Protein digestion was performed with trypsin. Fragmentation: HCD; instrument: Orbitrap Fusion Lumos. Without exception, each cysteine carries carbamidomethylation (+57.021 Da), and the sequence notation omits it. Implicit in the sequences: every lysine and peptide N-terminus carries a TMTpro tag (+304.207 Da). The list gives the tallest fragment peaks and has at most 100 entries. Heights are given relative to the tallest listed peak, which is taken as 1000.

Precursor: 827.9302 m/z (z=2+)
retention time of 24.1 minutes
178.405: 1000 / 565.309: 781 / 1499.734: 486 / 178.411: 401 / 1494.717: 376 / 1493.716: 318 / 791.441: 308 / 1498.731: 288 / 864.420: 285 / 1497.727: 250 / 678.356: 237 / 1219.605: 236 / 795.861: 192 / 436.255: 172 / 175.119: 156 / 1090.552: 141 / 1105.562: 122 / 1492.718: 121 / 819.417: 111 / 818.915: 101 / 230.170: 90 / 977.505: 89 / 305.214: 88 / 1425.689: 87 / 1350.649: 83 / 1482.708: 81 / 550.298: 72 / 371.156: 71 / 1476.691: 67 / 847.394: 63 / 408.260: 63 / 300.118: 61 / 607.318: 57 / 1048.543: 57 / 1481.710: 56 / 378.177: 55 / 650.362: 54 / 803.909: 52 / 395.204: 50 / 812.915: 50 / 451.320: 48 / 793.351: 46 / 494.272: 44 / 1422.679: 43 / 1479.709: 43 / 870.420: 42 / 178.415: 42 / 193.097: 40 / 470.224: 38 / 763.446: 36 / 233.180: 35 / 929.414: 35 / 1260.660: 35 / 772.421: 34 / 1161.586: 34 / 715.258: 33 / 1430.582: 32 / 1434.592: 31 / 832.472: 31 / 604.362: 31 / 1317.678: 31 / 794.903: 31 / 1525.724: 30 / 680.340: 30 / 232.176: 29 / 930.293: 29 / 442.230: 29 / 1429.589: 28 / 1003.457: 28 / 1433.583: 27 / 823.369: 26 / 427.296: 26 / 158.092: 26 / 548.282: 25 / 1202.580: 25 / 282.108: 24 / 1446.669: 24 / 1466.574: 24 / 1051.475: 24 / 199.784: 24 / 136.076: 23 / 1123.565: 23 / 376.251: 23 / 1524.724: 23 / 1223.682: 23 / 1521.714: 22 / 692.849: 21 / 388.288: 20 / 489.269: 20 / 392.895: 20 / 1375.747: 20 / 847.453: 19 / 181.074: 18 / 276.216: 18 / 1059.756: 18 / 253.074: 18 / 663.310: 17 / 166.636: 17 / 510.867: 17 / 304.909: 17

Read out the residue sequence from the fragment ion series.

The precursor m/z of 827.9302 at charge 2+ translates to a neutral mass of 1653.846 Da.

The y-ion series, read from the C-terminus, with a start of 19.018 (water plus a proton):
y1 175.119: +156.101 = R
y3 395.204: +220.085 = a gap (could be G + Y, in either order)
y4 494.272: +99.068 = V
y5 565.309: +71.037 = A
y6 680.340: +115.031 = D
y8 864.420: +184.080 = a gap (could be P + S, in either order)
y9 977.505: +113.085 = L/I
y10 1048.543: +71.038 = A
y11 1105.562: +57.019 = G
y12 1219.605: +114.043 = N
From the end of the y ladder to the whole peptide (MH+): 435.25 = M with the terminal +304.21

Stepping through the b ions from the N-terminus, beginning from a proton (1.007):
b1 436.255: +435.248 = M with the terminal +304.21
b2 550.298: +114.043 = N
b3 607.318: +57.020 = G
b4 678.356: +71.038 = A
b5 791.441: +113.085 = L/I
b ion 1090.552: +299.111 = a stretch that the mass alone does not identify
b ion 1161.586: +71.034 = A
b ion 1260.660: +99.074 = V
b ion 1317.678: +57.018 = G
Taking water and the last b ion from MH+ leaves 319.16 = a gap (could be R + Y, in either order)

Between the cleavages of b 1317.678 and y 175.119, by the precursor mass: 163.06 = Y

Sequence with mass gaps: MNGAL<184.080>DAVGYR. L is written for L/I.

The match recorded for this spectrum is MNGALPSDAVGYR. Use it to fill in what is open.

184.080 Da is PS, whose residues add up to 184.085.
Calculated mass 1653.847 Da; observed 1653.846 Da.

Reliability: 99%
Ions assigned: imm. Y 136.076, y1-NH3 158.092, y1 175.119, int(PSD-H2O) 282.108, int(PSD) 300.118, intact tag 305.214, int(PSDA) 371.156, y3-NH3 378.177, y3 395.204, a1 408.260, b1 436.255, int(PSDAV) 470.224, y4 494.272, y5-NH3 548.282, b2 550.298, y5 565.309, b3 607.318, a4 650.362, y6-NH3 663.310, b4 678.356, y6 680.340, a5 763.446, b5 791.441, precursor-NH3^2+ 819.417, y8-NH3 847.394, y8 864.420, y9 977.505, y10 1048.543, b8 1090.552, y11 1105.562, b9 1161.586, y12-NH3 1202.580, y12 1219.605, b10 1260.660, b11 1317.678